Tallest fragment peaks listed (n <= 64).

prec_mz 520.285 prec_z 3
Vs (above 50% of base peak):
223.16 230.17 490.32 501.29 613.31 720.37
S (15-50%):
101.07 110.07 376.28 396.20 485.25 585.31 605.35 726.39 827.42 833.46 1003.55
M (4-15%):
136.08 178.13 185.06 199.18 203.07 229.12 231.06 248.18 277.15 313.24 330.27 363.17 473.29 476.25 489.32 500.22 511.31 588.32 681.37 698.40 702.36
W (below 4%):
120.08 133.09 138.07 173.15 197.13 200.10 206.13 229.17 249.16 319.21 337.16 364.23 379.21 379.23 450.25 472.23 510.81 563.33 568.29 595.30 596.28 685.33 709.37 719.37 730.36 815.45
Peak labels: 376.28: y1 +K[TMT6plex]; 490.32: y2 +N; 605.35: y3 +D; 720.37: y4 +D; 833.46: y5 +I; 485.25: b4; 613.31: b5 +Q; 726.39: b6 +I; 473.29: y2-NH3; 588.32: y3-NH3; 702.36: y4-H2O; 815.45: y5-H2O; 396.20: b3-H2O; 595.30: b5-H2O; 596.28: b5-NH3; 709.37: b6-NH3; 223.16: a2; 585.31: a5; 698.40: a6; 200.10: internal AQ; 203.07: internal DD-CO; 229.12: internal ID; 231.06: internal DD; 249.16: internal IY-CO; 277.15: internal IY; 363.17: internal YAQ; 476.25: internal IYAQ; 101.07: imm. Q; 110.07: imm. H; 136.08: imm. Y; 230.17: whole tag
Sequence: HIYAQIIDDNK[TMT6plex]
Estimated confidence: very high
PTMs: a TMT 6/10/11-plex tag on K11 | Molecular formula: C67[13C]4H112N17[15N]O21 | Monoisotopic mass: 1557.8354 Da | Bond coverage: 7 of 10 | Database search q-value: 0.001 | Protein: Large ribosomal subunit protein uL18 (rplR, Q99S37) | Location: 39-49 | Order not fixed by the main ion series: H1-A4

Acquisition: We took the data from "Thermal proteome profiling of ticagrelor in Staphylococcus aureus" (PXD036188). Taxonomy: Staphylococcus aureus. Cells or lysate treated with ticagrelor doses, heated across a temperature range; soluble protein collected, processed by modified SP3, trypsin-digested, TMT-labelled, analysed by shotgun LC-MS/MS on a Q Exactive Orbitrap. The sample: tmt mix: ticagrelor doses and temperatures (2D thermal proteome profiling). Proteolysis was carried out with trypsin. Recorded on Q Exactive.